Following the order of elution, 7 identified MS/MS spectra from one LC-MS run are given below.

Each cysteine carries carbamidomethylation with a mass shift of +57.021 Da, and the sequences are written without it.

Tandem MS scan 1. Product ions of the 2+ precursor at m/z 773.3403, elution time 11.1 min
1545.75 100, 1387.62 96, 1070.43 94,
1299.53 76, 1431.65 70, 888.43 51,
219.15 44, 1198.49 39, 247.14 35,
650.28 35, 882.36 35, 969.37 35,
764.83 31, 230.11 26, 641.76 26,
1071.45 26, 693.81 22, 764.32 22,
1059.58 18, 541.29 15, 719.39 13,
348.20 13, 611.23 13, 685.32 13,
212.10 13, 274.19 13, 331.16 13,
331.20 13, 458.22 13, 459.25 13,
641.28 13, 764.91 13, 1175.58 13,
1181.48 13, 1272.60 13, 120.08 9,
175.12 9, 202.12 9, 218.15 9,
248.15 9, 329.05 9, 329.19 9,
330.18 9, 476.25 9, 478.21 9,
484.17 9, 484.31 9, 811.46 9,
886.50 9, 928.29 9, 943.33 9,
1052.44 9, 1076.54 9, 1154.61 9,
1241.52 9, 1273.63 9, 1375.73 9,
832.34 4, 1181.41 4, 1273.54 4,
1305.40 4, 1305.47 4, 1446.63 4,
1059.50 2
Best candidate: VFTQTSDSMDDATK (confidence 90%)
Explained intensity: 42%
Backbone bonds with an ion: 6 of 13
Observed mass: 1544.666 Da
Ion assignments:
1545.75 100 unknown, 1387.62 96 unknown, 1070.43 94 y(10),
1299.53 76 y(12), 1431.65 70 unknown, 888.43 51 unknown,
219.15 44 a(2), 1198.49 39 y(11), 247.14 35 b(2),
650.28 35 y(12)(2+), 882.36 35 y(8), 969.37 35 y(9),
764.83 31 p-17(2+), 230.11 26 unknown, 641.76 26 y(12)-17(2+),
1071.45 26 unknown, 693.81 22 unknown, 764.32 22 p-18(2+),
1059.58 18 unknown, 541.29 15 unknown, 719.39 13 unknown,
348.20 13 b(3), 611.23 13 unknown, 685.32 13 unknown,
212.10 13 unknown, 274.19 13 unknown, 331.16 13 int(TQT),
331.20 13 unknown, 458.22 13 unknown, 459.25 13 unknown,
641.28 13 y(12)-18(2+), 764.91 13 unknown, 1175.58 13 unknown,
1181.48 13 y(11)-17, 1272.60 13 unknown, 120.08 9 unknown,
175.12 9 unknown, 202.12 9 unknown, 218.15 9 unknown,
248.15 9 unknown, 329.05 9 unknown, 329.19 9 unknown,
330.18 9 b(3)-18, 476.25 9 b(4), 478.21 9 unknown,
484.17 9 unknown, 484.31 9 unknown, 811.46 9 unknown,
886.50 9 unknown, 928.29 9 unknown, 943.33 9 unknown,
1052.44 9 unknown, 1076.54 9 unknown, 1154.61 9 unknown,
1241.52 9 unknown, 1273.63 9 unknown, 1375.73 9 unknown,
832.34 4 unknown, 1181.41 4 unknown, 1273.54 4 unknown,
1305.40 4 unknown, 1305.47 4 unknown, 1446.63 4 y(13),
1059.50 2 unknown

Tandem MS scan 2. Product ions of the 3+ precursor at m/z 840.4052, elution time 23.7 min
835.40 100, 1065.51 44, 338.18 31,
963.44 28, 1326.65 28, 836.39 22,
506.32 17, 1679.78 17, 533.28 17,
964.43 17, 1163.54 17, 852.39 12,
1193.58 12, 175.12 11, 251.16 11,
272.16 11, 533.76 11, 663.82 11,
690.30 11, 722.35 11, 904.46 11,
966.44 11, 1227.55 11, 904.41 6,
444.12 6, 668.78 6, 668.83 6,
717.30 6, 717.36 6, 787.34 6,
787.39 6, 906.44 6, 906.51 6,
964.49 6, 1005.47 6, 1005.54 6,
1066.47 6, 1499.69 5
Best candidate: HLGVVGECNVQYSLQPDGLDYR (confidence 99%)
Explained intensity: 59%
Backbone bonds with an ion: 11 of 21
Observed mass: 2518.194 Da
Ion assignments:
835.40 100 y(7), 1065.51 44 b(10), 338.18 31 y(2),
963.44 28 y(8), 1326.65 28 y(11), 836.39 22 unknown,
506.32 17 b(5), 1679.78 17 unknown, 533.28 17 unknown,
964.43 17 unknown, 1163.54 17 unknown, 852.39 12 b(8),
1193.58 12 b(11), 175.12 11 y(1), 251.16 11 b(2),
272.16 11 unknown, 533.76 11 unknown, 663.82 11 y(11)(2+),
690.30 11 unknown, 722.35 11 b(13)(2+), 904.46 11 unknown,
966.44 11 b(9), 1227.55 11 unknown, 904.41 6 unknown,
444.12 6 unknown, 668.78 6 unknown, 668.83 6 unknown,
717.30 6 unknown, 717.36 6 unknown, 787.34 6 unknown,
787.39 6 unknown, 906.44 6 unknown, 906.51 6 unknown,
964.49 6 unknown, 1005.47 6 unknown, 1005.54 6 unknown,
1066.47 6 unknown, 1499.69 5 unknown

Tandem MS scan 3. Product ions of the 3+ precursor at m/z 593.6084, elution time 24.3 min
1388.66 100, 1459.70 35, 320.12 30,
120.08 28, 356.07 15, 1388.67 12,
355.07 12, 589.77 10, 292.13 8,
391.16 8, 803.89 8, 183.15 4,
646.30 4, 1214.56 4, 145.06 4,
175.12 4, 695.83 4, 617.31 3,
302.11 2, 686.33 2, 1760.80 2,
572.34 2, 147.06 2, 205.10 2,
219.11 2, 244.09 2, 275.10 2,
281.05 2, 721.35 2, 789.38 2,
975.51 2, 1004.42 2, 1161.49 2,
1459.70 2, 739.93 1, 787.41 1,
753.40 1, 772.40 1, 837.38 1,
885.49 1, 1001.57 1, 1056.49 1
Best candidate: DGFAPISEVMDGRNDR (confidence 90%)
Explained intensity: 64%
Backbone bonds with an ion: 6 of 15
Observed mass: 1777.803 Da
Ion assignments:
1388.66 100 y(12), 1459.70 35 unknown, 320.12 30 b(3),
120.08 28 immonium F, 356.07 15 unknown, 1388.67 12 unknown,
355.07 12 unknown, 589.77 10 y(10)(2+), 292.13 8 a(3),
391.16 8 b(4), 803.89 8 y(14)(2+), 183.15 4 unknown,
646.30 4 unknown, 1214.56 4 unknown, 145.06 4 a(2),
175.12 4 y(1), 695.83 4 unknown, 617.31 3 y(5),
302.11 2 b(3)-18, 686.33 2 y(12)-17(2+), 1760.80 2 unknown,
572.34 2 unknown, 147.06 2 unknown, 205.10 2 int(GF),
219.11 2 unknown, 244.09 2 unknown, 275.10 2 unknown,
281.05 2 unknown, 721.35 2 y(13)-18(2+), 789.38 2 unknown,
975.51 2 unknown, 1004.42 2 unknown, 1161.49 2 y(10)-17,
1459.70 2 y(13), 739.93 1 unknown, 787.41 1 unknown,
753.40 1 unknown, 772.40 1 unknown, 837.38 1 unknown,
885.49 1 unknown, 1001.57 1 unknown, 1056.49 1 unknown

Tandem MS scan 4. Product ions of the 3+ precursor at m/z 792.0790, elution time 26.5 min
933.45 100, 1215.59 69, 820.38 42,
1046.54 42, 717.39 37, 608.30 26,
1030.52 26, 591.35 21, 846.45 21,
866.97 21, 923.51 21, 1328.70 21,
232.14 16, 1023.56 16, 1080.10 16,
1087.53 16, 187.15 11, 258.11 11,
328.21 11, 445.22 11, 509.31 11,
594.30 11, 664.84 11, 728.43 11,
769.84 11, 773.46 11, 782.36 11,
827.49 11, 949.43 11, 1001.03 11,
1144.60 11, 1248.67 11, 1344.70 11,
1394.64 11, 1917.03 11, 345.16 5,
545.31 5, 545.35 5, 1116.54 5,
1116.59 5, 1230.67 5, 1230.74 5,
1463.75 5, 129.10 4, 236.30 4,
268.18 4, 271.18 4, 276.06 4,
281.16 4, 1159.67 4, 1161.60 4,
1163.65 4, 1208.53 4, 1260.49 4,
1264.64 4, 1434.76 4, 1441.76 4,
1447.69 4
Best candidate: KGYEEGGVPIGGALISEDGTVLGR (confidence 90%)
Explained intensity: 53%
Backbone bonds with an ion: 10 of 23
Observed mass: 2373.215 Da
Ion assignments:
933.45 100 y(9), 1215.59 69 b(13), 820.38 42 b(8),
1046.54 42 y(10), 717.39 37 y(7), 608.30 26 b(13)(2+),
1030.52 26 b(10), 591.35 21 unknown, 846.45 21 unknown,
866.97 21 unknown, 923.51 21 unknown, 1328.70 21 b(14),
232.14 16 y(2), 1023.56 16 unknown, 1080.10 16 unknown,
1087.53 16 b(11), 187.15 11 unknown, 258.11 11 unknown,
328.21 11 unknown, 445.22 11 unknown, 509.31 11 unknown,
594.30 11 unknown, 664.84 11 b(14)(2+), 728.43 11 unknown,
769.84 11 unknown, 773.46 11 unknown, 782.36 11 unknown,
827.49 11 unknown, 949.43 11 unknown, 1001.03 11 unknown,
1144.60 11 unknown, 1248.67 11 unknown, 1344.70 11 y(14),
1394.64 11 unknown, 1917.03 11 unknown, 345.16 5 unknown,
545.31 5 unknown, 545.35 5 y(5), 1116.54 5 unknown,
1116.59 5 unknown, 1230.67 5 y(12), 1230.74 5 unknown,
1463.75 5 unknown, 129.10 4 unknown, 236.30 4 unknown,
268.18 4 unknown, 271.18 4 unknown, 276.06 4 unknown,
281.16 4 unknown, 1159.67 4 unknown, 1161.60 4 unknown,
1163.65 4 unknown, 1208.53 4 unknown, 1260.49 4 unknown,
1264.64 4 unknown, 1434.76 4 unknown, 1441.76 4 b(15),
1447.69 4 unknown

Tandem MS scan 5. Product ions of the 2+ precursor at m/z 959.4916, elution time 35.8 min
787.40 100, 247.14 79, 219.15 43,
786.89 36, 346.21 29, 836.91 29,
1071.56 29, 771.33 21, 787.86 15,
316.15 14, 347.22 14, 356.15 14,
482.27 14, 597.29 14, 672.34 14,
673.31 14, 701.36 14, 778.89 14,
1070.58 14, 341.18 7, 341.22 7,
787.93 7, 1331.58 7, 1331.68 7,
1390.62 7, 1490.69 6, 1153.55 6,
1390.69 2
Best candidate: FVVPSGNFGDILAGYYAK (confidence 90%)
Explained intensity: 38%
Backbone bonds with an ion: 5 of 17
Observed mass: 1916.969 Da
Ion assignments:
787.40 100 unknown, 247.14 79 b(2), 219.15 43 a(2),
786.89 36 y(15)(2+), 346.21 29 b(3), 836.91 29 unknown,
1071.56 29 unknown, 771.33 21 unknown, 787.86 15 unknown,
316.15 14 unknown, 347.22 14 unknown, 356.15 14 unknown,
482.27 14 unknown, 597.29 14 unknown, 672.34 14 y(6),
673.31 14 unknown, 701.36 14 b(7), 778.89 14 unknown,
1070.58 14 unknown, 341.18 7 unknown, 341.22 7 unknown,
787.93 7 unknown, 1331.58 7 unknown, 1331.68 7 y(12),
1390.62 7 unknown, 1490.69 6 unknown, 1153.55 6 unknown,
1390.69 2 unknown

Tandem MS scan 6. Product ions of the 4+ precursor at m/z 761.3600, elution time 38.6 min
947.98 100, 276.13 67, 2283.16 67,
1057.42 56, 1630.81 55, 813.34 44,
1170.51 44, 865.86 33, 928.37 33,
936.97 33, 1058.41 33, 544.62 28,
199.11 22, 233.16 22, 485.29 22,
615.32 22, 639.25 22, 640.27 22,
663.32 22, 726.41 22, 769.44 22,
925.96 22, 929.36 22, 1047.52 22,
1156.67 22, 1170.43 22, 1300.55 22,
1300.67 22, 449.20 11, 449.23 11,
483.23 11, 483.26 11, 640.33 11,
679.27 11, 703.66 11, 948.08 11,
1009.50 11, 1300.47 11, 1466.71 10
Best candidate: SAKDKIEAALSDAMQALEIEDSSADDYR (confidence 90%)
Explained intensity: 30%
Backbone bonds with an ion: 7 of 27
Observed mass: 3041.411 Da
Ion assignments:
947.98 100 unknown, 276.13 67 unknown, 2283.16 67 unknown,
1057.42 56 y(9), 1630.81 55 b(16), 813.34 44 y(7),
1170.51 44 y(10), 865.86 33 unknown, 928.37 33 y(8),
936.97 33 b(18)(2+), 1058.41 33 unknown, 544.62 28 unknown,
199.11 22 unknown, 233.16 22 unknown, 485.29 22 unknown,
615.32 22 b(12)(2+), 639.25 22 unknown, 640.27 22 unknown,
663.32 22 unknown, 726.41 22 unknown, 769.44 22 unknown,
925.96 22 unknown, 929.36 22 unknown, 1047.52 22 unknown,
1156.67 22 unknown, 1170.43 22 unknown, 1300.55 22 unknown,
1300.67 22 b(13), 449.20 11 unknown, 449.23 11 b(9)-17(2+),
483.23 11 unknown, 483.26 11 unknown, 640.33 11 unknown,
679.27 11 unknown, 703.66 11 unknown, 948.08 11 unknown,
1009.50 11 unknown, 1300.47 11 unknown, 1466.71 10 unknown

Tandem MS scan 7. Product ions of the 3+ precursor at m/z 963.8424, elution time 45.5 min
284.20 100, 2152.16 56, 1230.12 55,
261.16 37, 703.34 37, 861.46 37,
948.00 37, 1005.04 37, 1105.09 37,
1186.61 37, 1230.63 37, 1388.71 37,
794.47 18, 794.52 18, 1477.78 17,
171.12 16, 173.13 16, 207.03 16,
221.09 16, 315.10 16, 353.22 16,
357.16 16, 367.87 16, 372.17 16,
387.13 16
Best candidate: IGLFSYGSGLAATLMSMTVKGDISQLTK (confidence 90%)
Explained intensity: 54%
Backbone bonds with an ion: 9 of 27
Observed mass: 2888.505 Da
Ion assignments:
284.20 100 b(3), 2152.16 56 y(21), 1230.12 55 y(24)(2+),
261.16 37 unknown, 703.34 37 unknown, 861.46 37 y(8),
948.00 37 y(18)(2+), 1005.04 37 unknown, 1105.09 37 y(22)(2+),
1186.61 37 y(23)(2+), 1230.63 37 unknown, 1388.71 37 y(27)(2+),
794.47 18 unknown, 794.52 18 unknown, 1477.78 17 unknown,
171.12 16 b(2), 173.13 16 unknown, 207.03 16 unknown,
221.09 16 unknown, 315.10 16 unknown, 353.22 16 unknown,
357.16 16 unknown, 367.87 16 unknown, 372.17 16 unknown,
387.13 16 unknown

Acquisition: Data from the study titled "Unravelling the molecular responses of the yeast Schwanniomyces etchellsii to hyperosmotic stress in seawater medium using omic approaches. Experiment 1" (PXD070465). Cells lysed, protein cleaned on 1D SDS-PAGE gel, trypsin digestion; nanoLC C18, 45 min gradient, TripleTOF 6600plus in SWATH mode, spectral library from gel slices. The sample: organism: Schwanniomyces etchellsii; strain: CECT 11406; material: yeast cells. Peptides were generated by digestion with trypsin. Measurements were performed with TripleTOF 6600+ as the instrument.